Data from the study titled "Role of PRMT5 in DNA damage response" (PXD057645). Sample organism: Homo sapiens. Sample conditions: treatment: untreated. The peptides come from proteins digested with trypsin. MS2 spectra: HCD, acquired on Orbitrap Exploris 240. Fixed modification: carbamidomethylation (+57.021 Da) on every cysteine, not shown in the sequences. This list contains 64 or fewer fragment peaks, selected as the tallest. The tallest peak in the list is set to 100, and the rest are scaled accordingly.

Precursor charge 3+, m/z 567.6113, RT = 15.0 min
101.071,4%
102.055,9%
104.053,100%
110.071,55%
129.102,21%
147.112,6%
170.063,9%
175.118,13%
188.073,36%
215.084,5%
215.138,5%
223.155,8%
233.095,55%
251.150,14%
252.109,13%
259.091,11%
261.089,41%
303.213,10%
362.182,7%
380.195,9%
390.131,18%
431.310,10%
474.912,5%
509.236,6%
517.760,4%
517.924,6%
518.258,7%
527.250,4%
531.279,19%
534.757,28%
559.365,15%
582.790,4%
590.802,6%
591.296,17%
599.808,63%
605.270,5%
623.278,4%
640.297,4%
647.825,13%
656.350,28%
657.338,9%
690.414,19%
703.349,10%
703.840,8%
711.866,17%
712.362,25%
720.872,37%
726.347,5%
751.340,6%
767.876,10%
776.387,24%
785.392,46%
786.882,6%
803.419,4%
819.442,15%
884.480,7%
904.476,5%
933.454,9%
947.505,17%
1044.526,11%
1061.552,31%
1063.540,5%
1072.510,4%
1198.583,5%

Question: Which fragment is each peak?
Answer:
y1 +K: 147.112
y2 +R: 303.213
y3 +K: 431.310
y4 +Q: 559.365
y5 +M: 690.414
y6 +E: 819.442
y7 +Q: 947.505
y8 +N: 1061.552
y8++: 531.279
y9++ +H: 599.808
y10++ +L: 656.350
y11++ +E: 720.872
y12++ +E: 785.392
b2 +ME: 261.089
b3 +E: 390.131
y1-H2O: 129.102
y8-NH3: 1044.526
y9-H2O++: 590.802
y9-NH3++: 591.296
y11-H2O++: 711.866
y11-NH3++: 712.362
y12-H2O++: 776.387
a2: 233.095
int LH-CO: 223.155
int LH: 251.150
int HN: 252.109
int EE: 259.091
int ELH-H2O: 362.182
int ELH: 380.195
int EELH: 509.236
imm(Q): 101.071
imm(E): 102.055
imm(M): 104.053
imm(H): 110.071

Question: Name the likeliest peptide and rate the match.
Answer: MEELHNQEMQKRK (0.99)

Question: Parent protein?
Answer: Splicing factor, proline- and glutamine-rich (SFPQ, P23246), residues 549 to 561.

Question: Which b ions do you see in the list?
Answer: b2 and b3.

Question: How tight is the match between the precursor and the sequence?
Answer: Computed m/z 567.6117, giving -0.8 ppm error.

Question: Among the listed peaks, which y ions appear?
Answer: y1, y2, y3, y4, y5, y6, y7, y8, y9, y10, y11 and y12.